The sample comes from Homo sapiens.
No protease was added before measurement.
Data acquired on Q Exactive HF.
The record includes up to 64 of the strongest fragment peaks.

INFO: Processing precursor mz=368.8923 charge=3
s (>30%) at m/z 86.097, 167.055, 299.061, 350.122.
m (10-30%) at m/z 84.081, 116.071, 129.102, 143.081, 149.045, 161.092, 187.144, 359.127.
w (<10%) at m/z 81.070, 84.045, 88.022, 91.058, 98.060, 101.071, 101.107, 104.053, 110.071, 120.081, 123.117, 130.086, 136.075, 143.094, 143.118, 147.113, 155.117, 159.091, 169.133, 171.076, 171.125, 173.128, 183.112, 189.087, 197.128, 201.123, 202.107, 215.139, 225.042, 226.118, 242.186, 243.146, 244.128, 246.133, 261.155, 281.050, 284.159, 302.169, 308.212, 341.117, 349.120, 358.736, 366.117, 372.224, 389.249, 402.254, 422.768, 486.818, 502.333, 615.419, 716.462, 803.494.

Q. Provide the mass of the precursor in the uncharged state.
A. 1103.655 Da = 3 × (m/z − 1.00728).

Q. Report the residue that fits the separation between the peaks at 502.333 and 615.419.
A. Measured gap 113.086 versus residue mass 113.084: a match to leucine or isoleucine (L/I).

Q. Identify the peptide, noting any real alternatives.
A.
- STLSTILKNK, probability 99%

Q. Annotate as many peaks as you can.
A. y1+ at 147.113, y2+ at 261.155, y3+ at 389.249, y4+ at 502.333, y5+ at 615.419, y5++ at 308.212, y6+ at 716.462, y6++ at 358.736, y7+ at 803.494, y7++ at 402.254, b2+ at 189.087, b3+ at 302.169, y1-H2O+ at 129.102, y1-NH3+ at 130.086, y2-H2O+ at 243.146, y2-NH3+ at 244.128, y3-NH3+ at 372.224, b2-H2O+ at 171.076, b3-H2O+ at 284.159, a2+ at 161.092, K-NH3 immonium at 84.081, L/I immonium at 86.097, K immonium at 101.107

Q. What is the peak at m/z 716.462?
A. Ion: y6+. m/z: 716.462. Corresponds to the last 6 residues (TILKNK), charge 1+.

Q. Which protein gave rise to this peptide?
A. Major centromere autoantigen B (CENPB, P07199), residues 40 to 49.